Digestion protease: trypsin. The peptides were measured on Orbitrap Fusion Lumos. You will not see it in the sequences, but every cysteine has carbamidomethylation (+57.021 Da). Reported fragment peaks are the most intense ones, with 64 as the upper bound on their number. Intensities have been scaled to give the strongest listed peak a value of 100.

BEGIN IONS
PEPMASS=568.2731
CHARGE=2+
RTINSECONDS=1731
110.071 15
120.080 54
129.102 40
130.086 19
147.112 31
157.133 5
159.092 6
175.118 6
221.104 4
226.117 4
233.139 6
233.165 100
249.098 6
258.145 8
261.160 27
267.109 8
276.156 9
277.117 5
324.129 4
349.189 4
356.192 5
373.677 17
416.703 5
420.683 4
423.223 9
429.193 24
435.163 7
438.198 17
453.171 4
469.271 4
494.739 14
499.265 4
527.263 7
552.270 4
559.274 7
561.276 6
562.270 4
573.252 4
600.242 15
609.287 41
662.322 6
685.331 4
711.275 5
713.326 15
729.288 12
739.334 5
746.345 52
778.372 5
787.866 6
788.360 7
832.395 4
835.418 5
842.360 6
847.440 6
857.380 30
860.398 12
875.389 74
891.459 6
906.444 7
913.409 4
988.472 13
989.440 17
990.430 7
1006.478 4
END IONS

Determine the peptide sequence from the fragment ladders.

Precursor m/z 568.2731 at 2+ works out to 1134.532 Da neutral mass.

Reading from the C-terminal end, the y series starts at water plus a proton (19.018):
y1 147.112: +128.094 = K
y2 276.156: +129.044 = E
y3 423.223: +147.067 = F
y4 552.270: +129.047 = E
y5 609.287: +57.017 = G
y6 746.345: +137.058 = H
y7 875.389: +129.044 = E
y8 988.472: +113.083 = L/I
What remains between the final y ion and the whole peptide (MH+)? 147.07 = F

The b-ion series, read from the N-terminus, with a start of 1.007 (one proton):
b2 261.160: +260.153 = possibly F + L/I
b4 527.263: +266.103 = possibly E + H
b? 713.326: +186.063 = possibly W, or A + D, or E + G
b? 860.398: +147.072 = F
b? 989.440: +129.042 = E
Taking water and the last b ion from MH+ leaves 128.09 = K

Match: FIEHGEFEK, calculated mass 1134.535 Da. Note that the steps do not separate L from I.

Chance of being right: 0.99
Peak labels: {"H immonium": 110.071, "F immonium": 120.080, "y1-H2O": 129.102, "y1-NH3": 130.086, "y1": 147.112, "a2": 233.165, "internal EH-H2O": 249.098, "y2-H2O": 258.145, "b2": 261.160, "internal EH": 267.109, "y2": 276.156, "internal EF": 277.117, "internal EHG": 324.129, "y6++": 373.677, "y3": 423.223, "y7-H2O++": 429.193, "y7++": 438.198, "internal EHGE": 453.171, "y8++": 494.739, "a4": 499.265, "b4": 527.263, "y4": 552.270, "parent-H2O++": 559.274, "y5": 609.287, "a6": 685.331, "b6": 713.326, "y6": 746.345, "a7": 832.395, "y7-H2O": 857.380, "b7": 860.398, "y7": 875.389, "y8": 988.472, "b8": 989.440}